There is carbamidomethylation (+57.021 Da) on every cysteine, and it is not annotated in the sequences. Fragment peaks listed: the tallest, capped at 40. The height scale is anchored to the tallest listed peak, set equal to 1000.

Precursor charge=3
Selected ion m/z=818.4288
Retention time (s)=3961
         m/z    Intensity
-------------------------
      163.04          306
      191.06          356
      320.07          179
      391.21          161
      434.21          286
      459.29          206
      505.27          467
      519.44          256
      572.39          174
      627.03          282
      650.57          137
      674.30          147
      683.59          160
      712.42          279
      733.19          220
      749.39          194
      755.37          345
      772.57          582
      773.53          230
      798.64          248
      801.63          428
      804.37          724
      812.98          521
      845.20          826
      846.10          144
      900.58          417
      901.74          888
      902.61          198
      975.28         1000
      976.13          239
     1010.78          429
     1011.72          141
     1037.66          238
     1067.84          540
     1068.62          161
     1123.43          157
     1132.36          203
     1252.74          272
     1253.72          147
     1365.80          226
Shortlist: {"[Carbamyl]-FENAFLSHVISQHQSLLGNIR": "highly likely, 85%"}
PTMs: carbamylation on the N-terminus; Chemical formula: C109H169N33O32; Calculated mass: 2452.2611 Da; Matched intensity: 78%; Backbone bonds with an ion: 15 of 20; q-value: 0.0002; Protein's organism: Mus musculus
Marked peaks: 163.04 -> a_1, 191.06 -> b_1, 320.07 -> b_2, 434.21 -> b_3, 459.29 -> y_4, 505.27 -> b_4, 519.44 -> y_9^2, 572.39 -> y_5, 627.03 -> y_11^2, 650.57 -> y_17^3, 674.30 -> y_18^3 or y_12-18^2, 683.59 -> y_12^2, 712.42 -> y_19^3, 733.19 -> y_13^2, 755.37 -> y_20^3, 772.57 -> y_7, 773.53 -> y_7 iso1, 801.63 -> y_14^2, 845.20 -> y_15^2, 900.58 -> y_8, 901.74 -> y_16^2, 975.28 -> y_17^2, 1010.78 -> y_18^2, 1037.66 -> y_9, 1067.84 -> y_19^2, 1132.36 -> y_20^2, 1252.74 -> y_11, 1253.72 -> y_11 iso1, 1365.80 -> y_12

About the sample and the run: The sample was sourced from Mus musculus. Cleaved with trypsin. MS2 spectra: HCD, acquired on Orbitrap Fusion ETD. The fragment scans are low resolution (about ±0.5 m/z).